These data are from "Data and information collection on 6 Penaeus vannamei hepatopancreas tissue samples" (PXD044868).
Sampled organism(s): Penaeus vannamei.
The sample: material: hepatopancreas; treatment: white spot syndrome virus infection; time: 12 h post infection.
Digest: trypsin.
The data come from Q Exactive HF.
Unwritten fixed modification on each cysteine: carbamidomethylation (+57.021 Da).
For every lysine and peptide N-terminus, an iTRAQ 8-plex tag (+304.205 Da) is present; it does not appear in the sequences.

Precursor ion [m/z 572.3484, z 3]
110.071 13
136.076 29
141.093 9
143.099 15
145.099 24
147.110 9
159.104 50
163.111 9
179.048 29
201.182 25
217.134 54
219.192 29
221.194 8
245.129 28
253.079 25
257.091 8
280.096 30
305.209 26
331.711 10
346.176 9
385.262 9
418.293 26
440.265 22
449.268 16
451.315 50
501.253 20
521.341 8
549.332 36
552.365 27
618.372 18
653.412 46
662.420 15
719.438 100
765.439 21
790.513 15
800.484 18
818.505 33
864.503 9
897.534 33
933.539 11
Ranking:
1. PFLGVPFTTK [high, 99%]
Theoretical neutral mass: 1714.0279 Da | Mass error: -2.6 ppm | Backbone bonds with an ion: 8 of 9 | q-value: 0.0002 | Source protein: Fatty-acid amide hydrolase 2 (C7M84_022178, A0A3R7T0V8) | Residues: 141-150 | Protein's organism: Penaeus vannamei | Order not fixed by the main ion series: P1-F2
Peaks accounted for: y1 (451.315); y2 (552.365); y3 (653.412); y4 (800.484); y5 (897.534); y5^2+ (449.268); b2 (549.332); b3 (662.420); b4 (719.438); b5 (818.505); y5-18^2+ (440.265); a2 (521.341); a5 (790.513); int. PF-28 (217.134); int. PF (245.129); int. PFT (346.176)